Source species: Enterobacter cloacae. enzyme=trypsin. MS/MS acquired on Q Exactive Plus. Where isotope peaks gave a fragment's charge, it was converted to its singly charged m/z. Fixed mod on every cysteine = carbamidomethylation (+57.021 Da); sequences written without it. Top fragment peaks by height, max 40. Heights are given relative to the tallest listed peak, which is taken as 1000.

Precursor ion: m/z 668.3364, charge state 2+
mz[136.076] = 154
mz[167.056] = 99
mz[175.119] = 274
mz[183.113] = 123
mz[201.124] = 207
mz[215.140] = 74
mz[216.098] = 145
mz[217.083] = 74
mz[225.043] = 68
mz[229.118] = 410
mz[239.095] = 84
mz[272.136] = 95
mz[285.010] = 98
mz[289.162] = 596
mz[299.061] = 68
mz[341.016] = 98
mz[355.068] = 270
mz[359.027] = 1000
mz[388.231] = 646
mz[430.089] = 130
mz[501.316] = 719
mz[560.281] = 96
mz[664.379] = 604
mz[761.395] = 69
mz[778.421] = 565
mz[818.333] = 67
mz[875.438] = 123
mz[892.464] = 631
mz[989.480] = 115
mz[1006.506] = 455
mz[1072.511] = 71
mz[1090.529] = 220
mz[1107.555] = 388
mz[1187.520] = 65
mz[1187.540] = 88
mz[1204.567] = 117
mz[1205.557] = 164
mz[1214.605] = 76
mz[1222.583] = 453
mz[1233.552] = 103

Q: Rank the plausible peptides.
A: IDTNNNYLVNR (very strong, 99%)

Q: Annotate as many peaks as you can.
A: imm(Y) = 136.08, y1 = 175.12, a2 = 201.12, TN internal = 216.10, DT internal = 217.08, b2 = 229.12, y2-NH3 = 272.14, y2 = 289.16, y3 = 388.23, y4 = 501.32, y5 = 664.38, y6-NH3 = 761.40, y6 = 778.42, b7-NH3 = 818.33, y7-NH3 = 875.44, y7 = 892.46, y8-NH3 = 989.48, y8 = 1006.51, y9-NH3 = 1090.53, y9 = 1107.56, y10-H2O = 1204.57, y10-NH3 = 1205.56, y10 = 1222.58

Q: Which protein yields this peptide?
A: mannose-1-phosphate guanylyltransferase (HWQ14_12995, A0A7H8UFG3), residues 369 to 379.